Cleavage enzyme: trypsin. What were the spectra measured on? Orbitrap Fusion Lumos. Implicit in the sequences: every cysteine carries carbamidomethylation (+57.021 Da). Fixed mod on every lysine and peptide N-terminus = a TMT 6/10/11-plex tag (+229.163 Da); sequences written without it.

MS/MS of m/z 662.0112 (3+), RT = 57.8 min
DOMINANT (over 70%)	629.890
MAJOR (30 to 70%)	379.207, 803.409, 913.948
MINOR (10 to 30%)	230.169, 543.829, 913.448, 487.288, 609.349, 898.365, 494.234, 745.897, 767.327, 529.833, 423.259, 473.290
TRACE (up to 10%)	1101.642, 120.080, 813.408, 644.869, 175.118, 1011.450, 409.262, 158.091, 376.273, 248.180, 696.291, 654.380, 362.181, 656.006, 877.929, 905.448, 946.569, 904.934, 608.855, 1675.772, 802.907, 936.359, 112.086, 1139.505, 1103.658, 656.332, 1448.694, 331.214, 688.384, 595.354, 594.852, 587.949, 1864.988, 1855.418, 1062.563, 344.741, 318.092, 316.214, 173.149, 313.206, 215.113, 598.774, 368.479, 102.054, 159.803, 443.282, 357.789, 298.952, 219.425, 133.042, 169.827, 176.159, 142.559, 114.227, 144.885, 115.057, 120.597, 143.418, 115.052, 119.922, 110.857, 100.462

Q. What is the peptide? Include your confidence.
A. EKEQLMASDDFGR (very strong)

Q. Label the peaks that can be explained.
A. y1 at 175.12, y3 at 379.21, y4 at 494.23, y6 at 696.29, y7 at 767.33, y8 at 898.37, y9 at 1011.45, y10 at 1139.51, y12 2+ at 813.41, b3 2+ at 423.26, b4 2+ at 487.29, b5 2+ at 543.83, b6 2+ at 609.35, b7 2+ at 644.87, b8 2+ at 688.38, b9 2+ at 745.90, b10 2+ at 803.41, b12 2+ at 905.45, y1-NH3 at 158.09, y2-NH3 at 215.11, y3-NH3 at 362.18, a1 at 331.21, p-H2O 3+ at 656.01, p-NH3 3+ at 656.33, int. SDD at 318.09, imm. E at 102.05, imm. R-NH3 at 112.09, imm. F at 120.08, whole tag at 230.17

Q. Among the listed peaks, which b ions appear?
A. b3, b4, b5, b6, b7, b8, b9, b10 and b12.